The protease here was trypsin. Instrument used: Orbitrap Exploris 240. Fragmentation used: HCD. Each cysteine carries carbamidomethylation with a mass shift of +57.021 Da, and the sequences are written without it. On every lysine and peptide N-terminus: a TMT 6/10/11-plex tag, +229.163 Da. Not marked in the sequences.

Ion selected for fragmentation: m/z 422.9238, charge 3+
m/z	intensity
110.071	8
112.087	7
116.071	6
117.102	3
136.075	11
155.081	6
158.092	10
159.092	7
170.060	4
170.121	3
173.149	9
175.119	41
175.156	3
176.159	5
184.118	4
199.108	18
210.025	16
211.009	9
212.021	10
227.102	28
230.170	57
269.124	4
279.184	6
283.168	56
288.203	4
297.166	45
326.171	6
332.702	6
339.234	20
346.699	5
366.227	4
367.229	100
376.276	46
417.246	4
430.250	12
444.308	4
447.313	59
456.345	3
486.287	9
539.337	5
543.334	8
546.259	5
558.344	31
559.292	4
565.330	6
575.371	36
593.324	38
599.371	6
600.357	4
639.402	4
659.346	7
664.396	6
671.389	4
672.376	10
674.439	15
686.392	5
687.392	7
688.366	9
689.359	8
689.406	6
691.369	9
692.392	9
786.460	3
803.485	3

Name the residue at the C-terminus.
That is lysine (K).

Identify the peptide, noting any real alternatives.
HPEVQAK
Confidence: 99%

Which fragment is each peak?
ion	m/z
b1	367.23
y2	447.31
intact tag	230.17
y1	376.28
b3^2	297.17
b3	593.32
y3	575.37
y3-NH3	558.34
int(PE)	227.10
a1	339.23
int(PE-CO)	199.11
y4	674.44
b4	692.39
H immonium	110.07
a3	565.33
int(PEV)	326.17
a4	664.40
b4^2	346.70
b1^2	184.12
prec-NH3^3	417.25
y5-NH3	786.46
y5	803.49